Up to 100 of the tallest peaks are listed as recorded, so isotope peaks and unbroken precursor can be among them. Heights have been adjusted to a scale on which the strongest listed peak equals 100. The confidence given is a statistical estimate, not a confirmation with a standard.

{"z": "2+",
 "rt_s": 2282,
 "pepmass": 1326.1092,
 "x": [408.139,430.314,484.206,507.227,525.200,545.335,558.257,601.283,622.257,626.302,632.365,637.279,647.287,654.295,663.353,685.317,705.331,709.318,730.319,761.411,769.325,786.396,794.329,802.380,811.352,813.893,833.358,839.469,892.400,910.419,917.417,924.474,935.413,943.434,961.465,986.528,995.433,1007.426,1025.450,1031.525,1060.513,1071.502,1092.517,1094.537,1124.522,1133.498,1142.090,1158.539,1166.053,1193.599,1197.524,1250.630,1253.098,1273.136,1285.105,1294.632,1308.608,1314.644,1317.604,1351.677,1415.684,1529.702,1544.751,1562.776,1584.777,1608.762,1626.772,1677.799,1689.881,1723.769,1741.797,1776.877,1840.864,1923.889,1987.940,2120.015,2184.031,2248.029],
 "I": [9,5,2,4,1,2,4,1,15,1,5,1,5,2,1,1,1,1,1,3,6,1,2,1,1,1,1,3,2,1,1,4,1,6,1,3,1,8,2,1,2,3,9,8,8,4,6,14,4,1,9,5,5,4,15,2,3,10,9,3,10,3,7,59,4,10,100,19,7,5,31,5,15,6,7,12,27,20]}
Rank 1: QQFPYM(+15.99)VDPNTGVSM(+15.99)YESDGIIK
Confidence in the match: 0.99
Runners-up: none in contention
Modified residues: oxidation on M6 and oxidation on M15 | Matched intensity: 77% | Measured neutral mass: 2650.204 Da | Stretches of unproven order: Q1-F3, P4-Y5, G12-V13, G20-K23
Interpreted peaks:
430.314	y4
507.227	int(PYM(+15.99)V)
545.335	y5
622.257	int(PYM(+15.99)VD)
632.365	y6
647.287	b5-NH3
761.411	y7
794.329	b6-NH3
811.352	b6
813.893	y15++
892.400	b7-H2O
910.419	b7
924.474	y8
1007.426	b8-H2O
1025.450	b8
1071.502	y9
1092.517	y20-CH4SO++
1094.537	y10-CH4SO
1124.522	y20++
1158.539	y10
1250.630	y12-CH4SO
1253.098	y22-H2O++
1314.644	y12
1317.604	parent-NH3++
1351.677	y13-CH4SO
1415.684	y13
1529.702	y14
1562.776	y15-CH4SO
1608.762	y15-H2O
1626.772	y15
1677.799	y16-CH4SO
1723.769	y16-H2O
1741.797	y16
1776.877	y17-CH4SO
1840.864	y17
1987.940	y18
2184.031	y20-CH4SO
2248.029	y20

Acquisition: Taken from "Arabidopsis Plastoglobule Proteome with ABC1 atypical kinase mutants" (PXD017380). Source organism: Arabidopsis thaliana. Experimental condition: strain: Col-0; time: 2.5 weeks growth; medium: soil, 16 hour photoperiod. The sample was digested using trypsin. Acquired on Q Exactive.